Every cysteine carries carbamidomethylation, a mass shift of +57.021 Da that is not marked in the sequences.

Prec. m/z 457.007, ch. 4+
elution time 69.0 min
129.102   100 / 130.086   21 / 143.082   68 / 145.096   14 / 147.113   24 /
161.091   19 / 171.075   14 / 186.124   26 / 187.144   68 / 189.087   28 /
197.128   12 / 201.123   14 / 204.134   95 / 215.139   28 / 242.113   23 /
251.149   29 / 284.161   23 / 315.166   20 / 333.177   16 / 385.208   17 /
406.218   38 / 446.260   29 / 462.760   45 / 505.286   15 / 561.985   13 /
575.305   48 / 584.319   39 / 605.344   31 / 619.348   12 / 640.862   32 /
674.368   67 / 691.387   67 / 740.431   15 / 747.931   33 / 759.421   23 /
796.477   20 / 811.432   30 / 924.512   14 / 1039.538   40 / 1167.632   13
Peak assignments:
y1 +K: 147.113
y2 +G: 204.134
y3 +E: 333.177
y4 +I: 446.260
y5 +E: 575.305
y6 +V: 674.368
y7 +H: 811.432
y7^2: 406.218
y8 +L: 924.512
y8^2: 462.760
y9 +D: 1039.538
y10 +K: 1167.632
y10^2: 584.319
y11^2 +I: 640.862
y12^2 +T: 691.387
y13^2 +L: 747.931
b2 +AA: 143.082
y1-18: 129.102
y1-17: 130.086
y2-18: 186.124
y3-18: 315.166
ST-28 internal: 161.091
ST-18 internal: 171.075
TL-28 internal: 187.144
ST internal: 189.087
TL-18 internal: 197.128
TL internal: 215.139
LH internal: 251.149
First choice: AASTLTIKDLHVEIEGK
Probability: 99%
Other candidates: nothing close
Mods: none; Chemical formula: C80H137N21O27; Calculated mass: 1823.9993 Da; Cleavages seen: 14 of 16; Protein match: Vegetative protein 296 (sufC, P80866); Location: 2-18; Stretches of unproven order: S3-T4

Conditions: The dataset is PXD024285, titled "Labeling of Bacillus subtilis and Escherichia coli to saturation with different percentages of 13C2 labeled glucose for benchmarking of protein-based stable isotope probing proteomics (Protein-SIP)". Species in the dataset: Escherichia coli and Bacillus subtilis subsp. subtilis 6051-HGW. Sample details: strain: ATCC 6051; material: cells; medium: Bacillus minimal medium with glucose; treatment: glucose-2-13C labeling; dose: 0% 13C2 glucose (natural abundance). For digestion, trypsin was used. These are HCD spectra acquired on Q Exactive Plus.